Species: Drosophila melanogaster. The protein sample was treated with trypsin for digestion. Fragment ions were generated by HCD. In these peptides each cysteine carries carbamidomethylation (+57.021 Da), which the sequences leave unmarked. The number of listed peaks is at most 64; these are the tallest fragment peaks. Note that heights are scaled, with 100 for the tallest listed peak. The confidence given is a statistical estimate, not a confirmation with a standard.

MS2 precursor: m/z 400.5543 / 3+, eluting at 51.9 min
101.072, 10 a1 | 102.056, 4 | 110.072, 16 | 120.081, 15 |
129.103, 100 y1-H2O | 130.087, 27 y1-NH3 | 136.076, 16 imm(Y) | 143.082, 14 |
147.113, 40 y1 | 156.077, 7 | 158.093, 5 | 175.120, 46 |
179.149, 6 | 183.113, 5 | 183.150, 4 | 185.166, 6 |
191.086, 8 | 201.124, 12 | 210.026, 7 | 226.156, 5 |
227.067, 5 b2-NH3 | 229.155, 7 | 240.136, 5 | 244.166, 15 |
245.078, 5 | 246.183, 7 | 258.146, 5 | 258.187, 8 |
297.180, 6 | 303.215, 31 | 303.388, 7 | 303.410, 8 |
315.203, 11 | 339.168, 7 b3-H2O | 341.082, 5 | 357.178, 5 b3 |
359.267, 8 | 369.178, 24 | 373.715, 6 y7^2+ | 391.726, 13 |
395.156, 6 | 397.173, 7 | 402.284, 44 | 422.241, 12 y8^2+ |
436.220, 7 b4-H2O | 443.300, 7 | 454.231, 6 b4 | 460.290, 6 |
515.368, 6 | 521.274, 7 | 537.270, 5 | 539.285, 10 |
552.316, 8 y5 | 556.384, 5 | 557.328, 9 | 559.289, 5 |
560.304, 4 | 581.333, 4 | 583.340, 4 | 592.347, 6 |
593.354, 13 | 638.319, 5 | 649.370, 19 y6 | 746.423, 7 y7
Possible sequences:
- QDLPPPGGYKK | near certain
Theoretical neutral mass: 1198.6346 Da
Mass error: +5.4 ppm
Protein's organism: Drosophila melanogaster
Order not shown by the fragments: Q1-L3, G7-K10